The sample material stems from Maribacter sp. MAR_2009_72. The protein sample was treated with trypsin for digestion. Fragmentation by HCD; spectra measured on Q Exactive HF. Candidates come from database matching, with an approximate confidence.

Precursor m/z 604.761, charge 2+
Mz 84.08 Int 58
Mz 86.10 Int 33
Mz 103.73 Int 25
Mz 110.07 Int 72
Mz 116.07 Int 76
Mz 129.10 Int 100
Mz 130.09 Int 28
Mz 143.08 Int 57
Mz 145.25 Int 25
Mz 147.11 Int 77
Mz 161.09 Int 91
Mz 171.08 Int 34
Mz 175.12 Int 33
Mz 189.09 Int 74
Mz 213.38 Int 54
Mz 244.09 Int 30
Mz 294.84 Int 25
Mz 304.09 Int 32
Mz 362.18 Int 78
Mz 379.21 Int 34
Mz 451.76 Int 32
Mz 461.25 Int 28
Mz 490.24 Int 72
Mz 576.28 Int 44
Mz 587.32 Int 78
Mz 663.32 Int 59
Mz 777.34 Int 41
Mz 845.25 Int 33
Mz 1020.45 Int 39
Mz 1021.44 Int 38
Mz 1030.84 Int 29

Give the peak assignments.
147.11 (y1 +K), 461.25 (y3 +WQ), 576.28 (y4 +D), 663.32 (y5 +S), 777.34 (y6 +N), 1020.45 (y8 +DQ), 189.09 (b2 +ST), 129.10 (y1-H2O), 130.09 (y1-NH3), 171.08 (b2-H2O), 161.09 (a2), 84.08 (imm. K-NH3)

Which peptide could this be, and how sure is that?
{"STDQNSDWQK": 0.99}

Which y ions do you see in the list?
y1, y3, y4, y5, y6 and y8.

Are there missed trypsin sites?
It has none.

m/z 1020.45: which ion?
m/z 1020.45 is assigned as y8, that is, the last 8 residues (DQNSDWQK), charge 1+.